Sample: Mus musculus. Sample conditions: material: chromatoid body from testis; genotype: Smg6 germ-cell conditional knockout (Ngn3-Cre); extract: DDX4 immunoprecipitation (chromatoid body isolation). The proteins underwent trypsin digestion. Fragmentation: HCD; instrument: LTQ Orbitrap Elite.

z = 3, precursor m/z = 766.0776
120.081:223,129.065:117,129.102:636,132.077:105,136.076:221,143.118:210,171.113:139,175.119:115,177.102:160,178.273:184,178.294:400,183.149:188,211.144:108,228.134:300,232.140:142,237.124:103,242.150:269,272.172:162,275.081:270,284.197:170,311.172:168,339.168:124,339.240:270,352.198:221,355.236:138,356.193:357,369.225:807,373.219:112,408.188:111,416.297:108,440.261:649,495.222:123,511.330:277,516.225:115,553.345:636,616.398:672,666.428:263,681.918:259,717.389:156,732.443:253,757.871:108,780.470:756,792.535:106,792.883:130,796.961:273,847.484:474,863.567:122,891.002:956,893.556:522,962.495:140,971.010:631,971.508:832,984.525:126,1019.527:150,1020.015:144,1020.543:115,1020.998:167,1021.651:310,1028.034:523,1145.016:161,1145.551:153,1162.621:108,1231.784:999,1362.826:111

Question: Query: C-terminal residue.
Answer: Arginine, symbol R.

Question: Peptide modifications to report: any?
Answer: Affirmative: carbamidomethylation on C5.

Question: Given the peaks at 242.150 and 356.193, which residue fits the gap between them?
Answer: Peak-to-peak difference 114.043; matches asparagine (N), residue mass 114.043.

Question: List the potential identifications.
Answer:
1. AGLNC(+57.02)STETMPIKINLIAPPR [99%]

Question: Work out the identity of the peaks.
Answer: 129.065 b2, 143.118 internal GL-CO, 171.113 internal GL, 175.119 y1, 183.149 internal PI-CO, 211.144 internal PI, 228.134 internal LN, 242.150 b3, 272.172 y2, 275.081 internal NC(+57.02), 339.168 b4-NH3, 339.240 internal PIK, 352.198 y3-NH3, 356.193 b4, 369.225 y3, 440.261 y4, 511.330 y9²⁺, 516.225 b5, 553.345 y5, 616.398 y11²⁺, 666.428 y6, 681.918 y12²⁺, 732.443 y13²⁺, 780.470 y7, 796.961 y14²⁺, 847.484 y15²⁺, 891.002 y16²⁺, 893.556 y8, 971.010 y17²⁺, 971.508 y17²⁺+i, 1019.527 y18-NH3²⁺, 1021.651 y9, 1028.034 y18²⁺, 1231.784 y11, 1362.826 y12